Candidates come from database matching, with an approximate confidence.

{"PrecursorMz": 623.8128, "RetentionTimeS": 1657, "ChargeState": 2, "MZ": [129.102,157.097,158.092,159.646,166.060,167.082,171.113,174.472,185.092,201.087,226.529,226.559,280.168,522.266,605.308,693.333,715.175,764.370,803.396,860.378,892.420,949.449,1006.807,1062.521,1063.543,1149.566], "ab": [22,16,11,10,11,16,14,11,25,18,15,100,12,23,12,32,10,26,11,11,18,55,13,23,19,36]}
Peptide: PSLGQAGNPYSR (prob. 99%)
PTMs: none; Precursor mass error: +0.7 ppm; Share of listed intensity explained: 50%; Bond coverage: 7 of 11; Protein match: Linoleate diol synthase (FOMPIDRAFT_99109, S8FQU7); Observed mass: 1245.611 Da; Peptide ends: one end was not made by the enzyme; Order not shown by the fragments: G7-N8, P9-R12
Peak annotations: y9 (949.449), y11 (1149.566), y6 (693.333), y7 (764.370), b2 (185.092), y4 (522.266), y8 (892.420), b2-18 (167.082), a2 (157.097), internal LG (171.113), b3-18 (280.168), y1-17 (158.092)

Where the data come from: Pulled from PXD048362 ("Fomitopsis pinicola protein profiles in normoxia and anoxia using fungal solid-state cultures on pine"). Origin (species): Fomitopsis pinicola. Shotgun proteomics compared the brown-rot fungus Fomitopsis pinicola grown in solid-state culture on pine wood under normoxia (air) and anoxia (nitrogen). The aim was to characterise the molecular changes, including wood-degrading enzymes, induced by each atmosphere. Proteins run briefly into SDS-PAGE, excised as a single band, trypsin digested; peptides analysed by LC-MS/MS on an Orbitrap (Q-Exactive HF / Exploris 480). Protease: trypsin. The spectra were recorded on Orbitrap Exploris 480.